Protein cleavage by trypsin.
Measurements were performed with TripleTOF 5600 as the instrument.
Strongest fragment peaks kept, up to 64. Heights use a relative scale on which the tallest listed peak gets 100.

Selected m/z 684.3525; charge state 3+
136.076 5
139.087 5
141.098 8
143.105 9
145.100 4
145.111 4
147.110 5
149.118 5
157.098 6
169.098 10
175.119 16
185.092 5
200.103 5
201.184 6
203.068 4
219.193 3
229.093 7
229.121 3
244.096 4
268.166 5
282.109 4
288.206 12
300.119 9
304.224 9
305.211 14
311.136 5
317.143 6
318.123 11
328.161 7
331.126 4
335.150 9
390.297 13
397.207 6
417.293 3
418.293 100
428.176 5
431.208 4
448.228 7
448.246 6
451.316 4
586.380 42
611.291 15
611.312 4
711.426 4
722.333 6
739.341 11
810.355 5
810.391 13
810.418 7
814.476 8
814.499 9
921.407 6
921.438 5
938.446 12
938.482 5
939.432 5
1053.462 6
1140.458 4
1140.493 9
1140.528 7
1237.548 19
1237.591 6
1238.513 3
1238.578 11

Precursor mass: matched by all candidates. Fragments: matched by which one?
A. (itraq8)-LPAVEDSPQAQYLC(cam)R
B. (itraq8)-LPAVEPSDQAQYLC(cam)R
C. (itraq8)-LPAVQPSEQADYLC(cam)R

Answer: B

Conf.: secure, 99%
Annotation: y1 at 175.119; y2 at 335.150; y3 at 448.228; y4 at 611.291; y5 at 739.341; y6 at 810.391; y7 at 938.446; y8 at 1053.462; y9 at 1140.493; y10 at 1237.548; b1 at 418.293; b3 at 586.380; b5 at 814.499; y2-NH3 at 318.123; y3-NH3 at 431.208; y5-NH3 at 722.333; y7-NH3 at 921.438; a1 at 390.297; internal PS at 185.092; internal PSD at 300.119; internal QAQ at 328.161; internal PAVE at 397.207; internal PSDQ at 428.176; imm(Y) at 136.076; intact tag at 305.211